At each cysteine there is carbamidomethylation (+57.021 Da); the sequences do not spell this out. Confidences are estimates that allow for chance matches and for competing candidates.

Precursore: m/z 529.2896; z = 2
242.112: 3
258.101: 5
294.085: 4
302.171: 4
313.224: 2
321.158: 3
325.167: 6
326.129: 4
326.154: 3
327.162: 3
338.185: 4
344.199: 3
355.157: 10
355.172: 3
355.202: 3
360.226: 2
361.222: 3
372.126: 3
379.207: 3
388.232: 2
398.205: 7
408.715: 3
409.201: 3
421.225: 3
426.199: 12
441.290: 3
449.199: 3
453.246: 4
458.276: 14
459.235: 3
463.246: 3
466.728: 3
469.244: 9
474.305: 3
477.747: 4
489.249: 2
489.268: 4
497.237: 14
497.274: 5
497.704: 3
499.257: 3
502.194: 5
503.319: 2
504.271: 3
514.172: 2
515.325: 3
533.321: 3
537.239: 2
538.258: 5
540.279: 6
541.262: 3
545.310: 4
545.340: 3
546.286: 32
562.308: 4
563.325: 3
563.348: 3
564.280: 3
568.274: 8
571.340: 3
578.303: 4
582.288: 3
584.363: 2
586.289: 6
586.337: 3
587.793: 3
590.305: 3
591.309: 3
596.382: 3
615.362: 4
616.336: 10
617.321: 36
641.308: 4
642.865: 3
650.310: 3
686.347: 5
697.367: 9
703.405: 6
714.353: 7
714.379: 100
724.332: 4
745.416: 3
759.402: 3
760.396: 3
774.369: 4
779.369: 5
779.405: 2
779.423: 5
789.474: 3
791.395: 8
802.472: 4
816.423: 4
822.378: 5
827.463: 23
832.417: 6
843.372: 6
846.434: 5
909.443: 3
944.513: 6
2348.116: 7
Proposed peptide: MVLPAGEAAAK (confidence 99%)
Modified residues: none; Chemical formula: C46H80N12O14S; Mass error: +0.8 ppm; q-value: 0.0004; Stretches of unproven order: M1-V2, A8-K11
Interpreted peaks:
- 344.199: b3
- 360.226: y4
- 426.199: int PAGEA
- 489.268: y5
- 497.237: int PAGEAA
- 546.286: y6
- 617.321: y7
- 714.379: y8
- 827.463: y9

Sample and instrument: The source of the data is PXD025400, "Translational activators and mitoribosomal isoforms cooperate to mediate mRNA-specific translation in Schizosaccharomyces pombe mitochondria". Sample origin: Schizosaccharomyces pombe 927. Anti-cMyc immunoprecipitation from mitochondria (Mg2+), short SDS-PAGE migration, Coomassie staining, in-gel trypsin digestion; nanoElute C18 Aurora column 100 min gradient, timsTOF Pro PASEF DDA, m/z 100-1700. Experimental condition: material: mitochondria; extract: anti-cMyc immunoprecipitate. Proteolytic enzyme: trypsin. MS/MS acquired on timsTOF Pro.